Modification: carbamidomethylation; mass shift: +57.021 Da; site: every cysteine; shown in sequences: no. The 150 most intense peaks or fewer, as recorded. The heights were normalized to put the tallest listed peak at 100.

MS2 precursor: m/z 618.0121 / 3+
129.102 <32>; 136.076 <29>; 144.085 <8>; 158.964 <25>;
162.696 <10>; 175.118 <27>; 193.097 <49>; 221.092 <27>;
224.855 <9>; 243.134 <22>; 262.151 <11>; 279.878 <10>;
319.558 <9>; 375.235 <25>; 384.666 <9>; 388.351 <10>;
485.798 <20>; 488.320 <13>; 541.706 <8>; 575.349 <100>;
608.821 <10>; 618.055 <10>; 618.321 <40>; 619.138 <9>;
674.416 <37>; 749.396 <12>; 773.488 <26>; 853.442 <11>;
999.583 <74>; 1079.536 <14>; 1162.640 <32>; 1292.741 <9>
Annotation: 175.118: y1; 262.151: y2; 375.235: y3; 488.320: y4; 575.349: y5; 674.416: y6; 773.488: y7; 999.583: y9; 1162.640: y10; 221.092: b2; 853.442: b7; 1079.536: b9; 193.097: a2; 243.134: internal LE; 136.076: imm Y
Call: GYLEVKYPEVVSLLSR
Posterior probability: 99%
Modified residues: none; Cleavages seen: 10 of 15; Protein: Uncharacterized protein (NCAV_1162, A0A2K5ARU7); Observed mass: 1851.014 Da; Order not fixed by the main ion series: G1-Y2, L3-K6, P8-E9

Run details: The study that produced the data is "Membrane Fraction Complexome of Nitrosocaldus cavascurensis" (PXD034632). Derived from Candidatus Nitrosocaldus cavascurensis. Protease for the digest: trypsin. The spectra were recorded on Q Exactive HF. Fragment m/z values are singly charged equivalents where a charge could be assigned, and as recorded otherwise.